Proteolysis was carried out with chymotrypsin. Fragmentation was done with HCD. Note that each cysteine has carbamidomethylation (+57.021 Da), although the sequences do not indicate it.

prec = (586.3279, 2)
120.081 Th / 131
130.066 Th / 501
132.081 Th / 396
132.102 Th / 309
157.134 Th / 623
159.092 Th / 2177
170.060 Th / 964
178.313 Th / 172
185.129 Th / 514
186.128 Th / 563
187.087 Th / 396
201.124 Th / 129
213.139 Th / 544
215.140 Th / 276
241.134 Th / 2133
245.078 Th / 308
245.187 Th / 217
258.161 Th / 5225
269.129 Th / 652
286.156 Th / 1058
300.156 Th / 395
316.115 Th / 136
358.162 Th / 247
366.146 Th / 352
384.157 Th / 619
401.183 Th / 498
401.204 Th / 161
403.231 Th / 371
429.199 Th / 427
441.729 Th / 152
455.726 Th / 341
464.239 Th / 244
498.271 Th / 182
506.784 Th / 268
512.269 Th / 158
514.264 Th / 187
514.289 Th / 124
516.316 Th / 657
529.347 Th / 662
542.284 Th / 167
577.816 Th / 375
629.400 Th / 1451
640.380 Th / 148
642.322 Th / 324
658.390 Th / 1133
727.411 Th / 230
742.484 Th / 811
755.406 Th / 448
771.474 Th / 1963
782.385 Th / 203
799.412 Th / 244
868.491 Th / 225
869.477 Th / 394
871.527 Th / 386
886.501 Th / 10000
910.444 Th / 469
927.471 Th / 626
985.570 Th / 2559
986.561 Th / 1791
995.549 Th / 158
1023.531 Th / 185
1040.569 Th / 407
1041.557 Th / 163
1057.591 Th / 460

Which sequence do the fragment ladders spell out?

The precursor at m/z 586.3279 with charge 2+ has a neutral mass of 1170.641 Da.

y ladder, read from the C-terminal end, beginning with water plus a proton (19.018):
y1 132.102: +113.084 = L/I
y2 245.187: +113.085 = L/I
y4 529.347: +284.160 = tentatively Q + R, order unknown
y5 658.390: +129.043 = E
y6 771.474: +113.084 = L/I
y7 886.501: +115.027 = D
y8 985.570: +99.069 = V
Whole peptide (MH+) minus the last y ion: 186.08 = W

b series | from N-terminus | start H+ (1.007):
b2 286.156: +285.149 = tentatively E + R, or V + W, order unknown
b3 401.183: +115.027 = D
b4 514.264: +113.081 = L/I
b6 799.412: +285.148 = tentatively E + R, or V + W, order unknown
b7 927.471: +128.059 = Q
From the last b ion to the whole peptide (MH+, less water): 226.17 = possibly L/I + L/I

Between the cleavages of b 799.412 and y 529.347, by the precursor mass: 156.10 = R

The peptide in the match is WVDLERQLL, at 1170.640 Da by calculation. The masses do not tell L from I, so that choice is not read from the ladders.

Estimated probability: 99%
Explained peaks:
132.102	y1 +L
245.187	y2 +L
529.347	y4 +RQ
658.390	y5 +E
771.474	y6 +L
886.501	y7 +D
985.570	y8 +V
286.156	b2 +WV
401.183	b3 +D
514.264	b4 +L
799.412	b6 +ER
927.471	b7 +Q
464.239	b7(2+)
640.380	y5-H2O
868.491	y7-H2O
869.477	y7-NH3
782.385	b6-NH3
910.444	b7-NH3
455.726	b7-NH3(2+)
1023.531	b8-NH3
512.269	b8-NH3(2+)
258.161	a2
577.816	prec-NH3(2+)
358.162	int(DLE)
159.092	W immonium
Likely also present: LADEIIIRDL [z=2] - b2 185.129, b3 300.156, y3 403.231, b4 429.199, y4 516.316, b5 542.284, y5 629.400, y6 742.484, y7 871.527, y8 986.561, y9 1057.591